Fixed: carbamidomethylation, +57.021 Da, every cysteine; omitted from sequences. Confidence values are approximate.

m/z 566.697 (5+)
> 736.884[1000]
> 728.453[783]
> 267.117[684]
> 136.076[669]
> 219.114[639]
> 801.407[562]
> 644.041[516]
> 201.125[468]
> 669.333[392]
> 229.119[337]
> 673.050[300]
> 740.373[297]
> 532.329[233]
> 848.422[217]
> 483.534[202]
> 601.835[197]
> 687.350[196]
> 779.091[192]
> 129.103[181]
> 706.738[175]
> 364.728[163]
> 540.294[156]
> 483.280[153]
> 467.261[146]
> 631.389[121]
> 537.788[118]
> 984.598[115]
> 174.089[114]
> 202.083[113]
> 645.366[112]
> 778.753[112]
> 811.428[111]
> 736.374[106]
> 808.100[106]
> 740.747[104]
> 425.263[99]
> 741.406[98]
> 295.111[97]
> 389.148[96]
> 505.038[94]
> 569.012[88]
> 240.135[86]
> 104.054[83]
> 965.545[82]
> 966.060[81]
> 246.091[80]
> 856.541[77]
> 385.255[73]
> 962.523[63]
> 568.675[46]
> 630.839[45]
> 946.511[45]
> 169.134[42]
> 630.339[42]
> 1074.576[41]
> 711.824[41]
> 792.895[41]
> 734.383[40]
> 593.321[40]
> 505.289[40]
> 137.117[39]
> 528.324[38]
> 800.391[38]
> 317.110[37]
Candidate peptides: {"YMNSDTTSPELREHLAQKPVFLPR": 0.99}
Chemical formula: C125H197N35O38S
Monoisotopic mass: 2828.4279 Da
Matched intensity: 39%
Backbone bonds with an ion: 13 of 23
Taxon: Homo sapiens
Measured neutral mass: 2828.449 Da
Order taken from the database: Y1-M2, N3-S4, D5-T6, P9-E10, L11-L15, L22-R24
Marked peaks: 385.255 (y3 +LPR), 532.329 (y4 +F), 631.389 (y5 +V), 728.453 (y6 +P), 364.728 (y6++), 856.541 (y7 +K), 984.598 (y8 +Q), 528.324 (y9++ +A), 568.675 (y14+++), 965.545 (y16++ +PE), 644.041 (y16+++), 673.050 (y17+++ +S), 706.738 (y18+++ +T), 778.753 (y20+++ +DT), 295.111 (b2 +YM), 267.117 (a2), 317.110 (internal NSD), 104.054 (M immonium), 136.076 (Y immonium), 569.012 (y14+++ iso1), 779.091 (y20+++ iso1)

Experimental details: Species: Homo sapiens. Experimental condition: extract: whole proteome; method: triplex SILAC (light/medium/heavy), basic reversed-phase fractionation, Q Exactive; silac mix: light DMSO, medium lenalidomide 1 uM, heavy lenalidomide 10 uM; fraction: 14. The digest was prepared with trypsin. Acquired with HCD fragmentation.